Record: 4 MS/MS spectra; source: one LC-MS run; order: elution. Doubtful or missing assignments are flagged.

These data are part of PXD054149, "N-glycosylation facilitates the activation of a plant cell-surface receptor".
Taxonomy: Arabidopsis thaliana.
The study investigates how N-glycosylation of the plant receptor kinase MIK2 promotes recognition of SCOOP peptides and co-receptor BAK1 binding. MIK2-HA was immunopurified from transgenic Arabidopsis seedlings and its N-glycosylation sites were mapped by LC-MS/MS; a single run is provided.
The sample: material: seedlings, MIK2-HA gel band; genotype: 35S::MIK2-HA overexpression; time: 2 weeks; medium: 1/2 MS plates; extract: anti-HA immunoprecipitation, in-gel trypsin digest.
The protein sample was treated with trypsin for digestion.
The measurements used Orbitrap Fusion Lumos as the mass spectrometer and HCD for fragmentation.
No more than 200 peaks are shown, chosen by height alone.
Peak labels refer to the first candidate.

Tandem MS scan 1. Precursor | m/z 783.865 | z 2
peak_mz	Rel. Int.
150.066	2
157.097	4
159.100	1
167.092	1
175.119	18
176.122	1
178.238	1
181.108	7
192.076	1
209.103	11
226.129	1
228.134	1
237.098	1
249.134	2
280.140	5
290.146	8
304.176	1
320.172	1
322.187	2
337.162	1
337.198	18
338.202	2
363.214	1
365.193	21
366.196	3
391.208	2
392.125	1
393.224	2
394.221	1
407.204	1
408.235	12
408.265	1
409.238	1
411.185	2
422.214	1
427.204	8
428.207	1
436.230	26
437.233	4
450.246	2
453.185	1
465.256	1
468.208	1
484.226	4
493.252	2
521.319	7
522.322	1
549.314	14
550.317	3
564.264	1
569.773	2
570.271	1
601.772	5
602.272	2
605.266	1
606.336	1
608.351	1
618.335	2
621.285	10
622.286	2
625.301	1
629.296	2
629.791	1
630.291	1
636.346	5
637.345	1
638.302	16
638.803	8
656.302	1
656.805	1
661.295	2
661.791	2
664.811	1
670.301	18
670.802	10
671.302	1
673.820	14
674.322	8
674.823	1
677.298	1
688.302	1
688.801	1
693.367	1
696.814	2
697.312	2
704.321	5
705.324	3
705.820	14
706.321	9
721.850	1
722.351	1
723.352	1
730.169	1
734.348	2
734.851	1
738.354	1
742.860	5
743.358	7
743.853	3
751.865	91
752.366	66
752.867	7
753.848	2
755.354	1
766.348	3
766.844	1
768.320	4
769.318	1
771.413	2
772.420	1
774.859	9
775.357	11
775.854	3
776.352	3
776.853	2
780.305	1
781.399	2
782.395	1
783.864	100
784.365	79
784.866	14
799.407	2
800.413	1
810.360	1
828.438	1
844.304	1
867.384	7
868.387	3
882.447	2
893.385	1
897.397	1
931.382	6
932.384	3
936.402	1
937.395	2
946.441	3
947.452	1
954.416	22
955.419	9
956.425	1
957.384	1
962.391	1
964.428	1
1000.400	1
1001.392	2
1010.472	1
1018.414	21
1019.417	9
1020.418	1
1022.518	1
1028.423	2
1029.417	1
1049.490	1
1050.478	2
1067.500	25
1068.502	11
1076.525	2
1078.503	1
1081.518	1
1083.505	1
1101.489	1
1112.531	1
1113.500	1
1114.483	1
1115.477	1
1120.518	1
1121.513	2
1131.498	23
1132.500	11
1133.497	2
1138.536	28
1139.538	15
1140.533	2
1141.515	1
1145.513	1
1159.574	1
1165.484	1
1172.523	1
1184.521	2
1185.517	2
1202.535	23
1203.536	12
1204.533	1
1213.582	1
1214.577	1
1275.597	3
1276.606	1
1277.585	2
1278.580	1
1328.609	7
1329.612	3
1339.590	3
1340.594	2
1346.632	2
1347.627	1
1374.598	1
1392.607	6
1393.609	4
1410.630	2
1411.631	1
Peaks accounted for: 157.097 (b(2)), 175.119 (y(1)), 176.122 (y(1) isotope), 181.108 (internal-AH-CO), 209.103 (internal-AH), 228.134 (b(3)), 280.140 (internal-AHA), 290.146 (y(2)), 322.187 (internal-HAL), 337.198 (a(4)), 338.202 (a(4) isotope), 365.193 (b(4)), 366.196 (b(4) isotope), 393.224 (internal-AHAL), 408.235 (a(5)), 409.238 (a(5) isotope), 436.230 (b(5)), 437.233 (b(5) isotope), 484.226 (y(3)), 521.319 (a(6)), 522.322 (a(6) isotope), 549.314 (b(6)), 550.317 (b(6) isotope), 569.773 (y(9)-CH4SO++), 570.271 (y(9)-CH4SO++ isotope), 601.772 (y(9)++), 602.272 (y(9)++ isotope), 608.351 (a(7)), 618.335 (b(7)-H2O), 621.285 (y(4)), 622.286 (y(4) isotope), 636.346 (b(7)), 637.345 (b(7) isotope), 638.302 (y(10)-CH4SO++), 638.803 (y(10)-CH4SO++ isotope), 661.295 (y(10)-H2O++), 661.791 (y(10)-NH3++), 670.301 (y(10)++), 670.802 (y(10)++ isotope), 671.302 (y(10)++ 2nd isotope), 673.820 (y(11)-CH4SO++), 674.322 (y(11)-CH4SO++ isotope), 674.823 (y(11)-CH4SO++ 2nd isotope), 696.814 (b(12)++), 697.312 (b(12)++ isotope), 704.321 (y(5)-CH4SO), 705.324 (y(5)-CH4SO isotope), 705.820 (y(11)++), 706.321 (y(11)++ isotope), 723.352 (y(12)-CH4SO++), 751.865 (parent-CH4SO++), 752.366 (parent-CH4SO++ isotope), 752.867 (parent-CH4SO++ 2nd isotope), 755.354 (y(12)++), 768.320 (y(5)), 769.318 (y(5) isotope), 771.413 (a(8)), 772.420 (a(8) isotope), 774.859 (parent-H2O++), 775.357 (parent-NH3++), 775.854 (parent-NH3++ isotope), 776.352 (parent-NH3++ 2nd isotope), 776.853 (parent-NH3++ 3rd isotope), 781.399 (b(8)-H2O), 782.395 (b(8)-H2O isotope), 783.864 (parent++), 784.365 (parent++ isotope), 784.866 (parent++ 2nd isotope), 799.407 (b(8)), 800.413 (b(8) isotope), 867.384 (y(6)-CH4SO), 868.387 (y(6)-CH4SO isotope), 882.447 (b(9)-CH4SO), 931.382 (y(6)), 932.384 (y(6) isotope), 946.441 (b(9)), 947.452 (b(9) isotope), 954.416 (y(7)-CH4SO), 955.419 (y(7)-CH4SO isotope), 956.425 (y(7)-CH4SO 2nd isotope), 1000.400 (y(7)-H2O), 1001.392 (y(7)-NH3), 1018.414 (y(7)), 1019.417 (y(7) isotope), 1020.418 (y(7) 2nd isotope), 1067.500 (y(8)-CH4SO), 1068.502 (y(8)-CH4SO isotope), 1083.505 (b(10)), 1131.498 (y(8)), 1132.500 (y(8) isotope), 1133.497 (y(8) 2nd isotope), 1138.536 (y(9)-CH4SO), 1139.538 (y(9)-CH4SO isotope), 1140.533 (y(9)-CH4SO 2nd isotope), 1184.521 (y(9)-H2O), 1185.517 (y(9)-H2O isotope), 1202.535 (y(9)), 1203.536 (y(9) isotope), 1204.533 (y(9) 2nd isotope), 1213.582 (b(11)-CH4SO), 1214.577 (b(11)-CH4SO isotope), 1275.597 (y(10)-CH4SO), 1276.606 (y(10)-CH4SO isotope), 1277.585 (b(11)), 1278.580 (b(11) isotope), 1328.609 (b(12)-CH4SO), 1329.612 (b(12)-CH4SO isotope), 1339.590 (y(10)), 1340.594 (y(10) isotope), 1346.632 (y(11)-CH4SO), 1347.627 (y(11)-CH4SO isotope), 1374.598 (b(12)-H2O), 1392.607 (b(12)), 1393.609 (b(12) isotope), 1410.630 (y(11)), 1411.631 (y(11) isotope)
Candidates:
- GVAHALSYM[Oxidation]HH[Carbamidomethyl]DR, probability 40%
- GVAHALSYM[Oxidation]H[Carbamidomethyl]HDR, probability 35%

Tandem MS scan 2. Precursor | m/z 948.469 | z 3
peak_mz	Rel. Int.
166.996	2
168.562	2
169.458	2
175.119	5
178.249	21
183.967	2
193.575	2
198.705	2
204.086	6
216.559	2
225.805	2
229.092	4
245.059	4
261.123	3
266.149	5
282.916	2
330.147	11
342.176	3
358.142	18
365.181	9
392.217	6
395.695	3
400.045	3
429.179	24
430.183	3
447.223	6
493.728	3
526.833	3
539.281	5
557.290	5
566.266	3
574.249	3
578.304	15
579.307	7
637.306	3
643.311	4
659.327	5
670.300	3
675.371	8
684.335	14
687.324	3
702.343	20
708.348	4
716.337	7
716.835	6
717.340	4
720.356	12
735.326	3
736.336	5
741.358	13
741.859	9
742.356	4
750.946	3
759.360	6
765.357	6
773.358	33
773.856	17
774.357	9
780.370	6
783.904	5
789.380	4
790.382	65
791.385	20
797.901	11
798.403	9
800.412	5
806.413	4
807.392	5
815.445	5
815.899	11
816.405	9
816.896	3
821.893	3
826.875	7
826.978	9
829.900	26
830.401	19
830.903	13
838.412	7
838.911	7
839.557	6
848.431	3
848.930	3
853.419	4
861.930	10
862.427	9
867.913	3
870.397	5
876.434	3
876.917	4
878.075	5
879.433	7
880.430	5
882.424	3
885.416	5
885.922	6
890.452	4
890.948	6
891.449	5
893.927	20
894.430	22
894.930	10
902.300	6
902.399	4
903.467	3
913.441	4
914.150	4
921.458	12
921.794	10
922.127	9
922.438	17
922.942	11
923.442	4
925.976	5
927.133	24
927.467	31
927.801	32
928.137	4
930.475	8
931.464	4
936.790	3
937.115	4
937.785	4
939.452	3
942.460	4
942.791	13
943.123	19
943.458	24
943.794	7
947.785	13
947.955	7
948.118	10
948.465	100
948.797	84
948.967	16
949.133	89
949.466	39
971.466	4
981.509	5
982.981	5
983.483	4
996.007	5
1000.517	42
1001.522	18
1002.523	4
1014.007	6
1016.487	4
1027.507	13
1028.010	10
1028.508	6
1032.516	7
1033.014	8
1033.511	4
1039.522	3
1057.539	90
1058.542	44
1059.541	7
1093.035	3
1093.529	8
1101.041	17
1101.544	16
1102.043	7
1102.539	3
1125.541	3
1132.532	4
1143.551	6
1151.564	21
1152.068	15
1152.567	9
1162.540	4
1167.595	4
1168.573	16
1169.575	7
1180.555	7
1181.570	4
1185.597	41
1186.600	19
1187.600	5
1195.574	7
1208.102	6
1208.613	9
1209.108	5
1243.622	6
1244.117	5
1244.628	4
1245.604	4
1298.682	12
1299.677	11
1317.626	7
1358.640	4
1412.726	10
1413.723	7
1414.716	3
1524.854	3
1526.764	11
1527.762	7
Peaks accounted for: 175.119 (y(1)), 229.092 (internal-NN), 245.059 (b(2)), 330.147 (a(3)), 342.176 (internal-NNL), 358.142 (b(3)), 365.181 (b(4)-CH4SO), 395.695 (y(7)++), 429.179 (b(4)), 430.183 (b(4) isotope), 578.304 (y(5)), 579.307 (y(5) isotope), 643.311 (b(6)), 716.337 (b(13)++), 716.835 (b(13)++ isotope), 717.340 (b(13)++ 2nd isotope), 773.358 (b(14)++), 773.856 (b(14)++ isotope), 774.357 (b(14)++ 2nd isotope), 780.370 (b(7)), 790.382 (y(7)), 791.385 (y(7) isotope), 829.900 (b(15)++), 830.401 (b(15)++ isotope), 830.903 (b(15)++ 2nd isotope), 879.433 (b(8)), 880.430 (b(8) isotope), 885.416 (b(16)-NH3++), 885.922 (b(16)-NH3++ isotope), 893.927 (b(16)++), 894.430 (b(16)++ isotope), 894.930 (b(16)++ 2nd isotope), 903.467 (y(8)), 913.441 (b(17)-H2O++), 922.438 (b(17)++), 922.942 (b(17)++ isotope), 923.442 (b(17)++ 2nd isotope), 927.133 (parent-CH4SO+++), 927.467 (parent-CH4SO+++ isotope), 927.801 (parent-CH4SO+++ 2nd isotope), 928.137 (parent-CH4SO+++ 3rd isotope), 942.460 (parent-H2O+++), 942.791 (parent-NH3+++), 943.123 (parent-NH3+++ isotope), 943.458 (parent-NH3+++ 2nd isotope), 943.794 (parent-NH3+++ 3rd isotope), 948.465 (parent+++), 948.797 (parent+++ isotope), 949.133 (parent+++ 2nd isotope), 949.466 (parent+++ 3rd isotope), 982.981 (y(18)++), 983.483 (y(18)++ isotope), 1000.517 (y(9)), 1001.522 (y(9) isotope), 1002.523 (y(9) 2nd isotope), 1027.507 (b(19)++), 1028.010 (b(19)++ isotope), 1028.508 (b(19)++ 2nd isotope), 1032.516 (y(19)++), 1033.014 (y(19)++ isotope), 1033.511 (y(19)++ 2nd isotope), 1039.522 (y(10)-H2O), 1057.539 (y(10)), 1058.542 (y(10) isotope), 1059.541 (y(10) 2nd isotope), 1093.529 (b(10)), 1101.041 (y(20)++), 1101.544 (y(20)++ isotope), 1102.043 (y(20)++ 2nd isotope), 1102.539 (y(20)++ 3rd isotope), 1151.564 (y(21)++), 1152.068 (y(21)++ isotope), 1152.567 (a(11)), 1167.595 (y(11)-H2O), 1168.573 (y(11)-NH3), 1169.575 (y(11)-NH3 isotope), 1180.555 (b(11)), 1185.597 (y(11)), 1186.600 (y(11) isotope), 1187.600 (y(11) 2nd isotope), 1208.102 (y(22)++), 1208.613 (y(22)++ isotope), 1209.108 (y(22)++ 2nd isotope), 1243.622 (y(23)++), 1244.117 (y(23)++ isotope), 1244.628 (y(23)++ 2nd isotope), 1298.682 (y(12)), 1299.677 (y(12) isotope), 1317.626 (b(12)), 1412.726 (y(13)), 1413.723 (y(13) isotope), 1414.716 (y(13) 2nd isotope), 1526.764 (y(14)), 1527.762 (y(14) isotope)
Candidates:
- D[Dehydrated]M[Oxidation]LALTHVDVSHNNLQGPIPDNAAFR, probability 90%
Formula: C123H191N37O39S

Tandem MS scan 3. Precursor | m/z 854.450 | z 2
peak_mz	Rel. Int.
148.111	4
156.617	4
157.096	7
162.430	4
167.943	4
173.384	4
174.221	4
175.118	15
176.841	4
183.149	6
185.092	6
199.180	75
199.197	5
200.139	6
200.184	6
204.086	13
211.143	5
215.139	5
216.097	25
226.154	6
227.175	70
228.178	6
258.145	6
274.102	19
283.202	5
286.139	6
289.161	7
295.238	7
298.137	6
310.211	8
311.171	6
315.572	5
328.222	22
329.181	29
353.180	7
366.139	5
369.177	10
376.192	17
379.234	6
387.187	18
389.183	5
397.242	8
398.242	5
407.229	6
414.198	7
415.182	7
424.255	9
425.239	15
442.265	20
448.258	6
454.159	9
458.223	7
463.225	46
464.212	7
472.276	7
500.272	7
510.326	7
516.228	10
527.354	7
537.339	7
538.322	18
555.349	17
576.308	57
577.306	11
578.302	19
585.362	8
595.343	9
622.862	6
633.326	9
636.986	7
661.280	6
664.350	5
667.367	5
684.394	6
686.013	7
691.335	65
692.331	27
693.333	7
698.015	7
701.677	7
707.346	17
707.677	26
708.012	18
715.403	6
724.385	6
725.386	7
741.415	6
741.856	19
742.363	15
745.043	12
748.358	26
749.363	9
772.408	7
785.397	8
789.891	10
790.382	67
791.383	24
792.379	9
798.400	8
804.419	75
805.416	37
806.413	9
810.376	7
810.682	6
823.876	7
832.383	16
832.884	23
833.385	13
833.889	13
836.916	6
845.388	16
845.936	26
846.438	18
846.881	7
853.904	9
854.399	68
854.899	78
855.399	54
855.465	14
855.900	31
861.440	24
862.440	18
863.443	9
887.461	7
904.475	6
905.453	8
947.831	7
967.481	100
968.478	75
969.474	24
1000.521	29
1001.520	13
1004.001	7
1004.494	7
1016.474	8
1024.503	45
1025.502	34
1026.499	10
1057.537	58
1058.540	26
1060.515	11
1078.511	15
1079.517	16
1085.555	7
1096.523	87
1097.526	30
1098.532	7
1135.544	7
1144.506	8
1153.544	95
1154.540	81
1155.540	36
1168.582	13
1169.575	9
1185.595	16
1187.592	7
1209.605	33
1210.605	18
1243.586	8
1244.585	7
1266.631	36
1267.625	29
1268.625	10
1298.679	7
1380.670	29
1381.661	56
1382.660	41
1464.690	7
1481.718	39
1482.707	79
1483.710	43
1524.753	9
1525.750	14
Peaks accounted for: 175.118 (y(1)), 199.180 (a(2)), 200.184 (a(2) isotope), 215.139 (internal-LT), 216.097 (internal-TN), 227.175 (b(2)), 228.178 (b(2) isotope), 289.161 (y(2)), 310.211 (b(3)-H2O), 311.171 (internal-LTN-H2O), 328.222 (b(3)), 329.181 (internal-LTN), 376.192 (y(3)), 414.198 (internal-NLE[Carbamidomethyl]), 424.255 (b(4)-H2O), 425.239 (b(4)-NH3), 442.265 (b(4)), 463.225 (y(4)), 527.354 (a(5)), 537.339 (b(5)-H2O), 538.322 (b(5)-NH3), 555.349 (b(5)), 576.308 (y(5)), 577.306 (y(5) isotope), 691.335 (y(6)), 724.385 (b(6)-NH3), 741.415 (b(6)), 804.419 (y(7)), 805.416 (y(7) isotope), 806.413 (y(7) 2nd isotope), 845.936 (parent-NH3++), 846.438 (parent-NH3++ isotope), 904.475 (b(7)), 967.481 (y(8)), 968.478 (y(8) isotope), 969.474 (y(8) 2nd isotope), 1135.544 (y(9)-H2O), 1153.544 (y(9)), 1154.540 (y(9) isotope), 1155.540 (y(9) 2nd isotope), 1266.631 (y(10)), 1267.625 (y(10) isotope), 1268.625 (y(10) 2nd isotope), 1380.670 (y(11)), 1464.690 (y(12)-NH3), 1481.718 (y(12))
Candidates:
- LLTNLE[Carbamidomethyl]YLDLSSNR, probability 70%

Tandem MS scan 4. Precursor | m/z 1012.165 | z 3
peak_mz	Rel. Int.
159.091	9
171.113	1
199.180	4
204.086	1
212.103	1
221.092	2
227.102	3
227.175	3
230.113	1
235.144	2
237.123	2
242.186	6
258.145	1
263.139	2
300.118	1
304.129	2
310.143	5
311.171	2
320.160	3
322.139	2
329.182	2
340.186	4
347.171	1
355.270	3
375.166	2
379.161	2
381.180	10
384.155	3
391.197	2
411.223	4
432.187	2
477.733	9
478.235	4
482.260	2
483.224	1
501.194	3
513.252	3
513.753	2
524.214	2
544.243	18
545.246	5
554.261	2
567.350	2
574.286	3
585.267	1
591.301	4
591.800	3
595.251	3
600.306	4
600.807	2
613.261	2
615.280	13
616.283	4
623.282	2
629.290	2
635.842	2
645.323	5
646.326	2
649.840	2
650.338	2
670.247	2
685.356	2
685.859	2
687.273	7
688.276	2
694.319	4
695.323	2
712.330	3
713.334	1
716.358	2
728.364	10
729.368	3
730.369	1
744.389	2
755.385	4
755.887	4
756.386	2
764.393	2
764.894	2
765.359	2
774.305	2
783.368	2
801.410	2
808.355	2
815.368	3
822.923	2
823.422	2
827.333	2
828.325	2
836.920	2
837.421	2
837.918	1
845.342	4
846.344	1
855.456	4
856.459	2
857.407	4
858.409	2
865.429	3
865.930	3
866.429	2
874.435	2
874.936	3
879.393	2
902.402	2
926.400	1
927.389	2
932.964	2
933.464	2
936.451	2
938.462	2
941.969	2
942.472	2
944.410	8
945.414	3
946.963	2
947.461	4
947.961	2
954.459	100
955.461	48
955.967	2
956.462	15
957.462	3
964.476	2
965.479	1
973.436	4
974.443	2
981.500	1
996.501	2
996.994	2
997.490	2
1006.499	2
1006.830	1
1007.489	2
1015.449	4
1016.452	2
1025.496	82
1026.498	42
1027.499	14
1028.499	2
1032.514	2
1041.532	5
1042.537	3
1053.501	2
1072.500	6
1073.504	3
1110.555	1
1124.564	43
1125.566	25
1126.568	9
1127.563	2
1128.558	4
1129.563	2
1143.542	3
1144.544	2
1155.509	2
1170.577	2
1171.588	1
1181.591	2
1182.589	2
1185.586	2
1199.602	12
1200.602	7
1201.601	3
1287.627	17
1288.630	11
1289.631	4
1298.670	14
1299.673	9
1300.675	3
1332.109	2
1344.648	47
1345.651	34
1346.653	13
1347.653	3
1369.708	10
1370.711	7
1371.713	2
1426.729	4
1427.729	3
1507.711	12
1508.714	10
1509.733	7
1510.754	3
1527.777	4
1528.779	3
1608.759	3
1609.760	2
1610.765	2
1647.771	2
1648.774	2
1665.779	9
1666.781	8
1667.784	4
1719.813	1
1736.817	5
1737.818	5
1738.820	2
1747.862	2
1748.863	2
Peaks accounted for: 159.091 (immonium W), 171.113 (internal-AV), 199.180 (a(2)), 212.103 (internal-AGT-H2O), 221.092 (internal-YG), 227.102 (internal-PE), 227.175 (b(2)), 230.113 (internal-AGT), 235.144 (internal-YV-CO), 242.186 (internal-LK), 258.145 (internal-SAV), 263.139 (internal-YV), 300.118 (internal-PDS), 304.129 (internal-GTY-H2O), 310.143 (y(2)), 320.160 (internal-GYV), 322.139 (internal-GTY), 329.182 (internal-SAVA), 340.186 (internal-PEL), 355.270 (b(3)), 379.161 (internal-GTYG), 381.180 (y(3)), 384.155 (internal-YGY), 391.197 (internal-GYVA), 411.223 (internal-APEL), 477.733 (y(8)++), 478.235 (y(8)++ isotope), 483.224 (internal-YGYV), 501.194 (internal-PDSSN), 513.252 (y(9)++), 513.753 (y(9)++ isotope), 544.243 (y(4)), 545.246 (y(4) isotope), 567.350 (b(5)), 574.286 (internal-PELAY), 591.301 (b(11)-H2O++), 591.800 (b(11)-H2O++ isotope), 600.306 (b(11)++), 600.807 (b(11)++ isotope), 615.280 (y(5)), 616.283 (y(5) isotope), 645.323 (internal-PELAYA), 646.326 (internal-PELAYA isotope), 649.840 (b(12)++), 650.338 (b(12)++ isotope), 685.356 (b(13)++), 685.859 (b(13)++ isotope), 687.273 (internal-PDSSNW), 688.276 (internal-PDSSNW isotope), 728.364 (y(6)), 729.368 (y(6) isotope), 730.369 (y(6) 2nd isotope), 755.385 (b(15)-H2O++), 755.887 (b(15)-H2O++ isotope), 756.386 (b(15)-H2O++ 2nd isotope), 764.393 (b(15)++), 764.894 (b(15)++ isotope), 836.920 (b(16)-H2O++), 837.421 (b(16)-H2O++ isotope), 837.918 (b(16)-H2O++ 2nd isotope), 855.456 (b(8)), 856.459 (b(8) isotope), 857.407 (y(7)), 858.409 (y(7) isotope), 865.429 (b(17)-H2O++), 865.930 (b(17)-H2O++ isotope), 866.429 (b(17)-H2O++ 2nd isotope), 874.435 (b(17)++), 874.936 (b(17)++ isotope), 936.451 (y(8)-H2O), 946.963 (b(18)-H2O++), 947.461 (b(18)-NH3++), 947.961 (b(18)-NH3++ isotope), 954.459 (y(8)), 955.461 (y(8) isotope), 956.462 (y(8) 2nd isotope), 957.462 (y(8) 3rd isotope), 996.501 (b(19)-H2O++), 996.994 (b(19)-H2O++ isotope), 997.490 (b(19)-H2O++ 2nd isotope), 1006.499 (parent-NH3+++), 1006.830 (parent-NH3+++ isotope), 1007.489 (y(9)-H2O), 1025.496 (y(9)), 1026.498 (y(9) isotope), 1027.499 (y(9) 2nd isotope), 1028.499 (y(9) 3rd isotope), 1032.514 (b(20)-NH3++), 1041.532 (b(9)), 1042.537 (b(9) isotope), 1110.555 (b(10)-H2O), 1124.564 (y(10)), 1125.566 (y(10) isotope), 1126.568 (y(10) 2nd isotope), 1127.563 (y(10) 3rd isotope), 1128.558 (b(10)), 1129.563 (b(10) isotope), 1181.591 (b(11)-H2O), 1182.589 (b(11)-H2O isotope), 1199.602 (b(11)), 1200.602 (b(11) isotope), 1201.601 (b(11) 2nd isotope), 1287.627 (y(11)), 1288.630 (y(11) isotope), 1289.631 (y(11) 2nd isotope), 1298.670 (b(12)), 1299.673 (b(12) isotope), 1300.675 (b(12) 2nd isotope), 1332.109 (y(25)-NH3++), 1344.648 (y(12)), 1345.651 (y(12) isotope), 1346.653 (y(12) 2nd isotope), 1347.653 (y(12) 3rd isotope), 1369.708 (b(13)), 1370.711 (b(13) isotope), 1371.713 (b(13) 2nd isotope), 1426.729 (b(14)), 1427.729 (b(14) isotope), 1507.711 (y(13)), 1508.714 (y(13) isotope), 1527.777 (b(15)), 1528.779 (b(15) isotope), 1608.759 (y(14)), 1609.760 (y(14) isotope), 1610.765 (y(14) 2nd isotope), 1647.771 (y(15)-H2O), 1648.774 (y(15)-H2O isotope), 1665.779 (y(15)), 1666.781 (y(15) isotope), 1667.784 (y(15) 2nd isotope), 1736.817 (y(16)), 1737.818 (y(16) isotope), 1738.820 (y(16) 2nd isotope), 1747.862 (b(17)), 1748.863 (b(17) isotope)
Candidates:
- LLKPDSSNWSAVAGTYGYVAPELAYAM[Dioxidation]K, probability 90%
Formula: C138H208N32O43S